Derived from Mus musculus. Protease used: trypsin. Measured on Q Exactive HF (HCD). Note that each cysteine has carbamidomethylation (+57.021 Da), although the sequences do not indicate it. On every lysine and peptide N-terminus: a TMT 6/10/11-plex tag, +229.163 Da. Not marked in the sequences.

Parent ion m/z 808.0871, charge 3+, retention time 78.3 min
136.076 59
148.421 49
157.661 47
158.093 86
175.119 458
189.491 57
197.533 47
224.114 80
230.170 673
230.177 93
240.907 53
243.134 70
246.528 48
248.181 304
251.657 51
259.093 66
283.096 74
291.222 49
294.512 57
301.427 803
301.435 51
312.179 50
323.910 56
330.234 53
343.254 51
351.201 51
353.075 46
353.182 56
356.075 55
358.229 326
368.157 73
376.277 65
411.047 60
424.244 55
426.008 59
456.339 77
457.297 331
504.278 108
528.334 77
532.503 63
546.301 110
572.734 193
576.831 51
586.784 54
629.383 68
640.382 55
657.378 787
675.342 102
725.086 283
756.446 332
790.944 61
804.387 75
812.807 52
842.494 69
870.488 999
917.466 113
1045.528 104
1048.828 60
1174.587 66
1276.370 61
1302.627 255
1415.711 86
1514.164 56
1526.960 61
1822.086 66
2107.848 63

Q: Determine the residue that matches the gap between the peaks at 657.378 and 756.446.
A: The gap amounts to 99.068; the matching residue is valine (V) at residue mass 99.068.

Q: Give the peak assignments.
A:
m/z 870.488: b6
m/z 657.378: b4
m/z 230.170: tag ion
m/z 175.119: y1
m/z 756.446: b5
m/z 457.297: b2
m/z 358.229: b1
m/z 1302.627: y11
m/z 917.466: y8
m/z 546.301: y5
m/z 504.278: b7^2+
m/z 1045.528: y9
m/z 675.342: y6
m/z 1415.711: y12
m/z 158.093: y1-NH3
m/z 528.334: b3
m/z 804.387: y7
m/z 243.134: internal LE
m/z 842.494: a6
m/z 629.383: a4
m/z 259.093: internal EE
m/z 330.234: a1

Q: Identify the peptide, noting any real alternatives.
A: {"QVAEVNHLEQQLEEANSVR": "99%"}

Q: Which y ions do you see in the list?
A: y1, y5, y6, y7, y8, y9, y11 and y12.

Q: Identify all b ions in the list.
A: b1, b2, b3, b4, b5, b6 and b7.

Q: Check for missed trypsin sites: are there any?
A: No missed sites.

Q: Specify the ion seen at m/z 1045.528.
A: Peak m/z 1045.528 -> y9: the last 9 residues (QLEEANSVR), charge 1+.